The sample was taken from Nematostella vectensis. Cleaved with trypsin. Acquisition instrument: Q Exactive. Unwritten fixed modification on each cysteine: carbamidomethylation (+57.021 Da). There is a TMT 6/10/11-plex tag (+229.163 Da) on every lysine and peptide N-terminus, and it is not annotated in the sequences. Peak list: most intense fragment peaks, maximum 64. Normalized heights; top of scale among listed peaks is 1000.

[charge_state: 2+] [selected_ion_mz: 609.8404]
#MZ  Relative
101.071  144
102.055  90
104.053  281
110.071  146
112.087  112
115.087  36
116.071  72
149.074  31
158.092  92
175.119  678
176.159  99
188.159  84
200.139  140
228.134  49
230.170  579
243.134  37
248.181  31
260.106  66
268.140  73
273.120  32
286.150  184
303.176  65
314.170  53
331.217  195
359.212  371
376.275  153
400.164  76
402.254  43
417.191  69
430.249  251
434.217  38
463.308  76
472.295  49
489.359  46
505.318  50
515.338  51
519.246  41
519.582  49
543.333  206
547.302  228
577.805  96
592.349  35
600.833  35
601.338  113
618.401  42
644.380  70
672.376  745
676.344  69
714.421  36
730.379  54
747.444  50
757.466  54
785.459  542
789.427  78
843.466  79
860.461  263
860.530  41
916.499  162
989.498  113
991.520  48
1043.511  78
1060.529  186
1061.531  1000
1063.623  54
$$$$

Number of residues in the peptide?
The peptide has 8 residues.

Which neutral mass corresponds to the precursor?
In daltons, 1217.666, from (m/z − 1.00728) × 2.

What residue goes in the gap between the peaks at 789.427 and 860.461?
It works out to 71.034, which fits alanine (A) (residue mass 71.037).

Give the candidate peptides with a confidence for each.
EAIELMQR
Match confidence: 0.99

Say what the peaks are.
101.071 Q immonium, 102.055 E immonium, 104.053 M immonium, 112.087 R-NH3 immonium, 158.092 y1-NH3, 175.119 y1, 230.170 tag ion, 243.134 int(IE), 260.106 int(MQ), 286.150 y2-NH3, 303.176 y2, 314.170 int(AIE), 331.217 a1, 359.212 b1, 402.254 a2, 417.191 y3-NH3, 430.249 b2, 434.217 y3, 515.338 a3, 543.333 b3, 547.302 y4, 600.833 prec-H2O 2+, 644.380 a4, 672.376 b4, 676.344 y5, 757.466 a5, 785.459 b5, 789.427 y6, 860.461 y7, 916.499 b6

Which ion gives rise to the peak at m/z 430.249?
At m/z 430.249 the ion is b2, which denotes the first 2 residues (EA), charge 1+.

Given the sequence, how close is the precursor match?
The deviation from the calculated m/z of 609.8393 is +1.8 ppm.

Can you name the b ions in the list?
b1, b2, b3, b4, b5 and b6.